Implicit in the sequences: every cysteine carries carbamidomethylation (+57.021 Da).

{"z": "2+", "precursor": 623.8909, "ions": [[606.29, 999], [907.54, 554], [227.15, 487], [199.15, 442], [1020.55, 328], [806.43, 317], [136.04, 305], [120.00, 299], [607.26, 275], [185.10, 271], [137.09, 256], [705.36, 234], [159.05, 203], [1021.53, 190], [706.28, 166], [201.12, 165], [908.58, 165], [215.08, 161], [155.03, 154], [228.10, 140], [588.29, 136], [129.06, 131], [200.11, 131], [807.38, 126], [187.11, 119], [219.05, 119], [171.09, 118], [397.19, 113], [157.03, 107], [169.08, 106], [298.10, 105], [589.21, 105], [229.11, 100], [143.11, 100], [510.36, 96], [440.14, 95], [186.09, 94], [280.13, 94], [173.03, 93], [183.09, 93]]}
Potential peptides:
#1 ILITTVPPNLR[Label:13C(6)15N(4)] | almost certain, 99%
Molecular formula: C51[13C]6H101N11[15N]4O15
Precursor mass error: -0.9 ppm
Bond coverage: 7 of 10
Residues whose order the peaks leave open: P7-N9
Fragment ions:
y5: 606.29
y8: 907.54
b2: 227.15
a2: 199.15
y9: 1020.55
y7: 806.43
y5 isotope: 607.26
y1: 185.10
y6: 705.36
y9 isotope: 1021.53
y8 isotope: 908.58
y5-H2O: 588.29
y7 isotope: 807.38
y2: 298.10
y2-H2O: 280.13

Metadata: Derived from Homo sapiens. Instrument: Orbitrap Fusion. Fragments were measured at unit resolution, so match them within 0.5 m/z.